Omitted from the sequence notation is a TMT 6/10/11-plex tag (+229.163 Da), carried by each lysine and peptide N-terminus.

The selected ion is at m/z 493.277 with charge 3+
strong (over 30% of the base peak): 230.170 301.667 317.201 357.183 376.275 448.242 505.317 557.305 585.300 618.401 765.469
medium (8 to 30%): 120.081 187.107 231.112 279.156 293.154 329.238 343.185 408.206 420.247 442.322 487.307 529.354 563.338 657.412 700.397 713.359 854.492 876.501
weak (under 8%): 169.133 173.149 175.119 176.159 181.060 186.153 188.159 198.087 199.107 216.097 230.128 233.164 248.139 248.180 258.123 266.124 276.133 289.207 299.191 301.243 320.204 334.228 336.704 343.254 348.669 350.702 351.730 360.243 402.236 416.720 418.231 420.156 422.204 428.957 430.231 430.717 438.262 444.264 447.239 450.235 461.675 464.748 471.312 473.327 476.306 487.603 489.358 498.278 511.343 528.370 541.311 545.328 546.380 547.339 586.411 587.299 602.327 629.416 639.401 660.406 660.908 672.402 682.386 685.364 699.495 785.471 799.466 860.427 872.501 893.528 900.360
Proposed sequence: SMHQFLEK, 0.99
Formula: C61[13C]8H110N14[15N]2O17S
Share of listed intensity explained: 66%
Cleavages seen: 7 of 7
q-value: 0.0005
Protein match: D-amino acid oxidase 2, isoform A (Daao2, Q9VM80)
Location: 73-80
Precursor neutral mass: 1476.809 Da
Labelled peaks:
376.275  y1+ +K
505.317  y2+ +E
618.401  y3+ +L
765.469  y4+ +F
893.528  y5+ +Q
317.201  b1+ +S
448.242  b2+ +M
585.300  b3+ +H
293.154  b3++
713.359  b4+ +Q
357.183  b4++
860.427  b5+ +F
430.717  b5++
487.307  y2-H2O+
876.501  y5-NH3+
438.262  y5-H2O++
430.231  b2-H2O+
348.669  b4-NH3++
422.204  b5-NH3++
289.207  a1+
420.247  a2+
557.305  a3+
685.364  a4+
487.603  precursor-NH3+++
248.139  int QF-CO
266.124  int HQ
276.133  int QF
120.081  imm(F)
230.170  whole tag

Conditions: The sample was prepared from Drosophila melanogaster. Peptides were produced with trypsin as the protease. Fragmentation by HCD; spectra measured on Orbitrap Fusion.